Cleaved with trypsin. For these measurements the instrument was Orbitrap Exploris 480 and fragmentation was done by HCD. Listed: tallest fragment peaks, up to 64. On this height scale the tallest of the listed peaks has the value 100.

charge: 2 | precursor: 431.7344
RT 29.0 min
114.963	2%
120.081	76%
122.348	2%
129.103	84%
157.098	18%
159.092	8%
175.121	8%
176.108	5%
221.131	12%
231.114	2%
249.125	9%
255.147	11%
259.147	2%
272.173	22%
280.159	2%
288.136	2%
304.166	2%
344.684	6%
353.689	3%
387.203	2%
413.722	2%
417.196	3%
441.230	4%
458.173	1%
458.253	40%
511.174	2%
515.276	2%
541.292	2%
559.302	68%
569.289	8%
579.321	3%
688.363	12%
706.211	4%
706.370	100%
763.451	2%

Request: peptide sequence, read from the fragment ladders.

The precursor has m/z 431.7344 and charge 2+, which gives a neutral mass of 861.454 Da.

y fragments, read from the C-terminus, starting with one water and one proton (19.018):
y1 175.121: +156.103 = R
y2 272.173: +97.052 = P
y3 458.253: +186.080 = W
y4 559.302: +101.049 = T
y5 706.370: +147.068 = F
From: last y ion; to: whole peptide (MH+); difference: 156.09 = a gap (could be R, or G + V, in either order)

The b ions, taken from the N-terminus, build up from a proton (1.007):
b? 157.098: +156.091 = a gap (could be R, or G + V, in either order)
b? 304.166: +147.068 = F

Sequence with mass gaps: {156.091}FTWPR.

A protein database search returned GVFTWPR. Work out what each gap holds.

156.091 Da is GV, whose residues add up to 156.090.
Peptide mass: 861.450 Da (calculated).

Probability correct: 99%
Fragment matches:
120.081  imm(F)
129.103  a2
157.098  b2
159.092  imm(W)
175.121  y1
221.131  FT-28 internal
231.114  FT-18 internal
249.125  FT internal
255.147  y2-17
272.173  y2
288.136  TW internal
304.166  b3
344.684  y5-18(2+)
353.689  y5(2+)
387.203  b4-18
441.230  y3-17
458.253  y3
541.292  y4-18
559.302  y4
688.363  y5-18
706.370  y5